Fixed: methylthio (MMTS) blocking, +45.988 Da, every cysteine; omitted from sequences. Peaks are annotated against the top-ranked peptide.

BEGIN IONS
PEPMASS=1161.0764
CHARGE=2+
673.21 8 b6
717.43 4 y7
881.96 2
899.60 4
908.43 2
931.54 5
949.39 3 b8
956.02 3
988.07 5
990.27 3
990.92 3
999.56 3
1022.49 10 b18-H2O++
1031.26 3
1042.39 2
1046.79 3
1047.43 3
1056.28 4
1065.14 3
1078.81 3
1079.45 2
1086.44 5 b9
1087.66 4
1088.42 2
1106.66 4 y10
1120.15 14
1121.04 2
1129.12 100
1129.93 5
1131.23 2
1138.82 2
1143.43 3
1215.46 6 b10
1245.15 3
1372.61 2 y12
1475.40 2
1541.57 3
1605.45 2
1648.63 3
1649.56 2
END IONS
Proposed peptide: TREGNDLYHEM(ox)IETGVISLK (0.99)
Mods: oxidation on M11; Chemical formula: C99H161N27O35S; Calculated monoisotopic mass: 2320.1369 Da; Bonds covered: 5 of 19; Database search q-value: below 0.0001; Protein: ATP synthase subunit beta (BEMITA_LOCUS2140, A0A9P0A2J4); Position in protein: 232-251; Residues the ladder does not order: T1-D6, L7-Y8, M11-E13, T14-K20

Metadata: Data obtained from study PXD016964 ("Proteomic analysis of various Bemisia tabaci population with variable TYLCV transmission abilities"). Organism(s): Bemisia tabaci. Whole-body proteomes of nine laboratory-reared whitefly populations from two cryptic species (MEAM1 and MED) differing in their ability to transmit Tomato yellow leaf curl virus were compared. The aim was to find insect and bacterial symbiont proteins associated with efficient virus transmission, with three biological and three technical replicates per population. Sample conditions: material: whole adult insects; medium: cotton seedlings. Protease used: trypsin. Instrument = LTQ Orbitrap Velos. The fragment scans are low resolution (about ±0.5 m/z).